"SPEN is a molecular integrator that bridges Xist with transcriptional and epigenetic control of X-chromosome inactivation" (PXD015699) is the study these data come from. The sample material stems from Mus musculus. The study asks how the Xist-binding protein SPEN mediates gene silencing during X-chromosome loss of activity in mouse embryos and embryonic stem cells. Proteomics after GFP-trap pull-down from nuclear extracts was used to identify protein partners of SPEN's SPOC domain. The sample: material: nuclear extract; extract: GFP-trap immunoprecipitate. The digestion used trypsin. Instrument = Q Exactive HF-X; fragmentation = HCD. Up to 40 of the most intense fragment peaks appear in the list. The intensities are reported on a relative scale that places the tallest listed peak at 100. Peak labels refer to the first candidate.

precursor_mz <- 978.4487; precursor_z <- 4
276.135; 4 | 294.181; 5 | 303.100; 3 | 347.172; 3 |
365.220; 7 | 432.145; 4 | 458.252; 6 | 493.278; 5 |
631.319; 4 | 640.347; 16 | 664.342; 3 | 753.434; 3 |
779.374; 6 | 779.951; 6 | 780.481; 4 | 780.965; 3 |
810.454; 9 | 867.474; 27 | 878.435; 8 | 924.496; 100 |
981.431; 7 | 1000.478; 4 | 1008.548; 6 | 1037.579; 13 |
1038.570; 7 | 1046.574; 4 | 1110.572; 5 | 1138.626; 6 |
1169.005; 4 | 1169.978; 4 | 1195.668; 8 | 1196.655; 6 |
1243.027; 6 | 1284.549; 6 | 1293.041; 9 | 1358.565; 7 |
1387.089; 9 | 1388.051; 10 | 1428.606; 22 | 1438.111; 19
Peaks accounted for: 924.496 [y9] | 867.474 [y8] | 1428.606 [b25-H2O^2] | 640.347 [y5] | 1037.579 [y10] | 1387.089 [b24^2] | 810.454 [y7] | 1358.565 [b23^2] | 365.220 [y3] | 1138.626 [y11] | 493.278 [y4] | 294.181 [y2] | 276.135 [internal FQ] | 432.145 [b3] | 303.100 [b2] | 347.172 [internal FQA] | 753.434 [y6]
Ranked matches: {"[Acetyl]-MEEYAREPCPWRIVDDCGGAFTM[Oxidation]GTIGGGIFQAFK": "85%", "something else": "15%"}
Mods: acetylation on the N-terminus and oxidation on M23 | Monoisotopic mass: 3909.7623 Da | Mass error: +0.9 ppm | Explained intensity: 63% | Bond coverage: 13 of 34 | Protein: Mitochondrial import inner membrane translocase subunit Tim17-A (Timm17a, Q9Z0V8) | Location: 1-35 | Species: Mus musculus | Precursor neutral mass: 3909.766 Da